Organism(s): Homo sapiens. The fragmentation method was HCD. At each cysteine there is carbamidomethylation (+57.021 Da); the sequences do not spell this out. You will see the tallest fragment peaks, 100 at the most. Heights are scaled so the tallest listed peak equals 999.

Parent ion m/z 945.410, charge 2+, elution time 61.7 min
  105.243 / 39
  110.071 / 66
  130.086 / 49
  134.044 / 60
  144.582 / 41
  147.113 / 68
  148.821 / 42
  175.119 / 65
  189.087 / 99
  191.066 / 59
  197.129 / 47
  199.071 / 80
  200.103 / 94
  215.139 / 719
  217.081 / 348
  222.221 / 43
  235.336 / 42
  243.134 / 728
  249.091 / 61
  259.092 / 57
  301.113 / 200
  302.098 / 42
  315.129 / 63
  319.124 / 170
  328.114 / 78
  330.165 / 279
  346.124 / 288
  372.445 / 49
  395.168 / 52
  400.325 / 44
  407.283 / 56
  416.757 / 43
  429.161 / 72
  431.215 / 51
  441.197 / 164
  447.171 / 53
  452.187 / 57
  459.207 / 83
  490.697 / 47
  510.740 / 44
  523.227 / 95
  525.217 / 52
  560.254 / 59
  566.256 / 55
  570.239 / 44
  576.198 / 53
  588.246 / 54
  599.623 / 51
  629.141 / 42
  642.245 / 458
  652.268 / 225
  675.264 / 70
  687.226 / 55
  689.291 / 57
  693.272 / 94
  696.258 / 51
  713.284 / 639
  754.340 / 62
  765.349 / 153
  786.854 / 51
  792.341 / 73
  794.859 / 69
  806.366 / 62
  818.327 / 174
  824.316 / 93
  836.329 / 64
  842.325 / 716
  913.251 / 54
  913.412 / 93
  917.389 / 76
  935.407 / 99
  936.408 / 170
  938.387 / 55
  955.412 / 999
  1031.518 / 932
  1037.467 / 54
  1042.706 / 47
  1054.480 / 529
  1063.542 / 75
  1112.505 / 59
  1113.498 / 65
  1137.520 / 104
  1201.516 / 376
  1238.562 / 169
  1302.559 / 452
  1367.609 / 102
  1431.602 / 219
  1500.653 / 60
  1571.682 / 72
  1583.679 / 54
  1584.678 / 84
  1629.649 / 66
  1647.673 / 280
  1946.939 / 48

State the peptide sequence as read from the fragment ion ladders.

For precursor m/z 945.410 and charge 2+: neutral mass 1888.805 Da.

In the y series, reading runs from the C-terminus and begins at water plus a proton (19.018):
y1 134.044: +115.026 = D
y2 191.066: +57.022 = G
y3 319.124: +128.058 = Q
y ion 642.245: +323.121 = a gap consistent with H + W
y ion 713.284: +71.039 = A
y ion 842.325: +129.041 = E
y ion 955.412: +113.087 = L/I
y ion 1054.480: +99.068 = V
y ion 1201.516: +147.036 = M(+15.99)
y ion 1302.559: +101.043 = T
y ion 1431.602: +129.043 = E
y ion 1647.673: +216.071 = a gap consistent with D + T, or E + S
Taking the last y ion from MH+ leaves 242.14 = a gap consistent with E + L/I, or K + N

b series from the N-terminal end, starting value H+ (1.007):
b2 243.134: +242.127 = a gap consistent with E + L/I, or K + N
b3 330.165: +87.031 = S
b4 459.207: +129.042 = E
b5 588.246: +129.039 = E
b6 689.291: +101.045 = T
b7 836.329: +147.038 = M(+15.99)
b8 935.407: +99.078 = V
b ion 1500.653: +565.246 = unidentified residues
b ion 1571.682: +71.029 = A
What remains between the final b ion and the whole peptide (MH+, less water)? 300.12 = a gap consistent with H + Y, or N + W

The complement of y 642.245 lies 252.08 from b 1500.653: a gap consistent with D + H

Together the steps give <242.127>SEETM[Oxidation]VLEA<252.08>AQGD, with each open stretch written as its mass. Any L could be I.

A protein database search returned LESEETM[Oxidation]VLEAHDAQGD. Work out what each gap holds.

The gap of 242.127 is LE, calculated 242.127.
The gap of 252.08 is HD, calculated 252.086.
Whole peptide: calculated 1888.800 Da, measured 1888.805.

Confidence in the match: 99%
Peak assignments:
110.071,H immonium
134.044,y1
189.087,int(ES-CO)
191.066,y2
199.071,int(ES-H2O)
200.103,int(AQ)
215.139,a2
217.081,int(ES)
243.134,b2
249.091,int(TM[Oxidation])
259.092,int(EE)
301.113,y3-H2O
302.098,y3-NH3
315.129,int(DAQ)
319.124,y3
328.114,int(ESE-H2O)
330.165,b3
346.124,int(ESE)
395.168,int(AHDA)
431.215,a4
441.197,b4-H2O
447.171,int(SEET)
452.187,int(HDAQ)
459.207,b4
560.254,a5
570.239,b5-H2O
588.246,b5
642.245,y6
689.291,b6
696.258,y7-NH3
713.284,y7
818.327,b7-H2O
824.316,y8-H2O
836.329,b7
842.325,y8
917.389,b8-H2O
935.407,b8
936.408,p-H2O++
938.387,y9-NH3
955.412,y9
1054.480,y10
1137.520,y11-CH4SO
1201.516,y11
1238.562,y12-CH4SO
1302.559,y12
1367.609,b12-H2O
1431.602,y13
1500.653,b13
1571.682,b14
1583.679,y15-CH4SO
1584.678,y15-CH4SO isotope
1629.649,y15-H2O
1647.673,y15